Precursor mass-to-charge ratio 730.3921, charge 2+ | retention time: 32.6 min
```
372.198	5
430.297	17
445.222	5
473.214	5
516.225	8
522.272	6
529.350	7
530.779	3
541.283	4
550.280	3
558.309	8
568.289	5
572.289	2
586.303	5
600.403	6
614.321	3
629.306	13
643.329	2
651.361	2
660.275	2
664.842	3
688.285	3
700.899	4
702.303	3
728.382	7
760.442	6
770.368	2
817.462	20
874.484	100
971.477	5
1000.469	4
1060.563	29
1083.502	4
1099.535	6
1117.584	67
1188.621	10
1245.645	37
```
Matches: {"LTGAGWGGC[Carbamidomethyl]AVALVK": 0.99}
Modifications: carbamidomethylation on C9
Chemical formula: C65H106N18O18S
Theoretical neutral mass: 1458.7653 Da
Intensity explained: 76%
Cleavages seen: 9 of 14
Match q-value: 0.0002
Precursor neutral mass: 1458.770 Da
Residues whose order the peaks leave open: L1-T2, A10-V11, A12-K15
Peaks accounted for: 874.484 y9 | 1117.584 y11 | 1245.645 y13 | 1060.563 y10 | 817.462 y8 | 430.297 y4 | 1188.621 y12 | 522.272 y10-NH3^2 | 760.442 y7 | 600.403 y6 | 568.289 b6-H2O | 586.303 b6 | 1083.502 b12-H2O | 664.842 y14-H2O^2 | 530.779 y10^2 | 643.329 b7

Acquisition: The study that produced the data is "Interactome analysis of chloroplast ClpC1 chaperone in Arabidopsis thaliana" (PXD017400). Sample species: Arabidopsis thaliana. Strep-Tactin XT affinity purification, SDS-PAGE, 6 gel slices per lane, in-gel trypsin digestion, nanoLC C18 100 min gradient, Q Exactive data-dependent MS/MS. Sample details: material: rosette leaf, StrepTactin affinity eluate. Proteins were digested with trypsin. Instrument | Q Exactive.